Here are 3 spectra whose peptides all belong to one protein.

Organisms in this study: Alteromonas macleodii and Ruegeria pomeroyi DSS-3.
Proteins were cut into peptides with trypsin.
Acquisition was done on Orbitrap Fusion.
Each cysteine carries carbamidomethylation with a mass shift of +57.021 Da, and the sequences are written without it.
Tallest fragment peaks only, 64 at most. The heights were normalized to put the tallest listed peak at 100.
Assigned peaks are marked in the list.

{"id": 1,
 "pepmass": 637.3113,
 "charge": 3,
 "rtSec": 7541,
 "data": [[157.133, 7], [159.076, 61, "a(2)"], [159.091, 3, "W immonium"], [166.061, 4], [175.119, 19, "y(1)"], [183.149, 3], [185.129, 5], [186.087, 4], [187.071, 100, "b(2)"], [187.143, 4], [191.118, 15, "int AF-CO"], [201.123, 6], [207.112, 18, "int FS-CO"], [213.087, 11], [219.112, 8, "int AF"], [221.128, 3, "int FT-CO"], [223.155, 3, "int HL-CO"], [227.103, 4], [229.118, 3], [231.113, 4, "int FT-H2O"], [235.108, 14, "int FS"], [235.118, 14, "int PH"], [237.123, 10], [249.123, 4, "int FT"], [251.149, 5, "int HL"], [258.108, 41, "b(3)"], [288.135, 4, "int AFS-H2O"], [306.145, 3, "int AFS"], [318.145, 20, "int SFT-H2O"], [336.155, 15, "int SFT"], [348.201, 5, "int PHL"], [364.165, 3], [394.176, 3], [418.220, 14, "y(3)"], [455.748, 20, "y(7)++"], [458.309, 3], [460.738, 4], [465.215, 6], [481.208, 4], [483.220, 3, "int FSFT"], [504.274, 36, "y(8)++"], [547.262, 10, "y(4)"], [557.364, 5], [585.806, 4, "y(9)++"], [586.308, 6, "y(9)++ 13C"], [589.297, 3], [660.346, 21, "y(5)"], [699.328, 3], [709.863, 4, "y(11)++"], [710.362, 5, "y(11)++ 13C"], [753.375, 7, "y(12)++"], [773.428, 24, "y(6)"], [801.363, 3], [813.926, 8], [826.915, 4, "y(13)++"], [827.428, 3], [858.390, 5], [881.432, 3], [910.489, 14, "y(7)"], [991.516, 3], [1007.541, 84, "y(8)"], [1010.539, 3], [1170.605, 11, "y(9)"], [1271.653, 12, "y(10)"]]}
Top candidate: DAAFSFTYPHLLEGWR [99%]

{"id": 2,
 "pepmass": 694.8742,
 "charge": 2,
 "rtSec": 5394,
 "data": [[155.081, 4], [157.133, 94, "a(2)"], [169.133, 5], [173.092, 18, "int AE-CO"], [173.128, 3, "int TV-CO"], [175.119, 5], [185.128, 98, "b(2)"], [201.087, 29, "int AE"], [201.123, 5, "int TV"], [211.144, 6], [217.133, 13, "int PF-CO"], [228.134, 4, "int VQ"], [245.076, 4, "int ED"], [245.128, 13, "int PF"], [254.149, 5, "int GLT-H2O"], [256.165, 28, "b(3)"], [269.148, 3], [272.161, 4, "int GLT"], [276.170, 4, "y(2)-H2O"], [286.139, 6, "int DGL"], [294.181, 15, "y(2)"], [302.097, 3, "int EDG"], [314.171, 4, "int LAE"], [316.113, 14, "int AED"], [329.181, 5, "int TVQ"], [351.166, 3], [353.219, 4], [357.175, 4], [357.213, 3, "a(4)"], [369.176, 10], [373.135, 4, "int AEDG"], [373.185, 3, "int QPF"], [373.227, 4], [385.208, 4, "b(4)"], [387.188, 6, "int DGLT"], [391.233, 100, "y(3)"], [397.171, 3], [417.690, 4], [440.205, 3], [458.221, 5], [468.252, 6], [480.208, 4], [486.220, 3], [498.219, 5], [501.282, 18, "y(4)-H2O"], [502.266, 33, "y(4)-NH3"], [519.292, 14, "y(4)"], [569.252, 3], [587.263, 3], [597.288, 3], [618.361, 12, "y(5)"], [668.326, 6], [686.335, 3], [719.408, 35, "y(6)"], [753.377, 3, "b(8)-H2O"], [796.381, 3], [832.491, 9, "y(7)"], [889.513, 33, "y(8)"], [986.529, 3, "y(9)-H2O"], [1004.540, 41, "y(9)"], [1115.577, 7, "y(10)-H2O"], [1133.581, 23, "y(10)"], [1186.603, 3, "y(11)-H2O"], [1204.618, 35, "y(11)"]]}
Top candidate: ALAEDGLTVQPFK [99%]

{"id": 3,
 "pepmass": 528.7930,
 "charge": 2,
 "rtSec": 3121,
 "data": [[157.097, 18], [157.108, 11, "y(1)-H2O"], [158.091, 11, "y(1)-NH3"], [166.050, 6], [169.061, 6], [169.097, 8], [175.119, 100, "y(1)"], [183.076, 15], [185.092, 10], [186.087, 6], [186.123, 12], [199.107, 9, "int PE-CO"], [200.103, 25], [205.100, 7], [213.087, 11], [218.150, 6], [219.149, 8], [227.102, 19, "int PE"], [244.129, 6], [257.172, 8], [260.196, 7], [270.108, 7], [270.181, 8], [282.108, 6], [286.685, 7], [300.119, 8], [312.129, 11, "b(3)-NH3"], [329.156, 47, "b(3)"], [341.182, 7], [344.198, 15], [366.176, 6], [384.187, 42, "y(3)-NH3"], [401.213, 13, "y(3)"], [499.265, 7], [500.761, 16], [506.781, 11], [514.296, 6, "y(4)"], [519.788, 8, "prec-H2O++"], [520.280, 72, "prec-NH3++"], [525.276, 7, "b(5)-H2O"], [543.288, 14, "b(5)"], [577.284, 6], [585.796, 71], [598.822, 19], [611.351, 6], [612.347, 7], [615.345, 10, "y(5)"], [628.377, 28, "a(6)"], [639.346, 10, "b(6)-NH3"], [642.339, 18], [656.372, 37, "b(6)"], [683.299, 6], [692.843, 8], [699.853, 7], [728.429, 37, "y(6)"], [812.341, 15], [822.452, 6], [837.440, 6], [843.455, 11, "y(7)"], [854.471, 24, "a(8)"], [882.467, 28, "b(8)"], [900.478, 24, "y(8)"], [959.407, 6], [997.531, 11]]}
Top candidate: RGDLTLPER [99%]

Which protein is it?
Hydrogenobyrinate a,c-diamide synthase (cobB, Q5LPH6, Ruegeria pomeroyi).

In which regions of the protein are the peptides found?
ALAEDGLTVQPFK (28-40), RGDLTLPER (183-191), DAAFSFTYPHLLEGWR (253-268).

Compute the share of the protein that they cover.
Coverage 9% (38/438 residues).